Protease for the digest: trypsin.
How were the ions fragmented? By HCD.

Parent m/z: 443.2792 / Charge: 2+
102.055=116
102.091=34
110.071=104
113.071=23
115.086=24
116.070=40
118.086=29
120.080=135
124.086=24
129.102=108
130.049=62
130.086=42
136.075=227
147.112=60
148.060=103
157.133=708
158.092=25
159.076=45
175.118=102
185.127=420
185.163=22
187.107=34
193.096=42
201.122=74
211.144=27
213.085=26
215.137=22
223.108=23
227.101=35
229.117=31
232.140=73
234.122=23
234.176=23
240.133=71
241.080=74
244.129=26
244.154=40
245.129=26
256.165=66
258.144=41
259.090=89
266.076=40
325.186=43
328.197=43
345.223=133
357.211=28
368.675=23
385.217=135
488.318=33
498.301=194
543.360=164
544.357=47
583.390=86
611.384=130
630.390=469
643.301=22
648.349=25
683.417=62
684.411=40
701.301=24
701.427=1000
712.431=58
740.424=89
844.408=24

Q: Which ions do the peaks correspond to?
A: 701.427 -> y(7), 157.133 -> a(2), 630.390 -> y(6), 185.127 -> b(2), 543.360 -> y(5), 345.223 -> y(3), 175.118 -> y(1), 232.140 -> y(2), 240.133 -> internal-ASV-H2O, 256.165 -> b(3), 683.417 -> y(7)-H2O, 159.076 -> internal-AS, 325.186 -> b(4)-H2O, 328.197 -> y(3)-NH3, 258.144 -> internal-ASV, 187.107 -> internal-SV, 357.211 -> internal-ASVV, 158.092 -> y(1)-NH3

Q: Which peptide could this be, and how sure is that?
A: ALASVVLGR
Reliability: confident

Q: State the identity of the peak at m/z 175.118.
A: For m/z 175.118, the assignment is y(1): the last residue (R), charge 1+.

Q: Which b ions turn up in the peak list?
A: b2 and b3.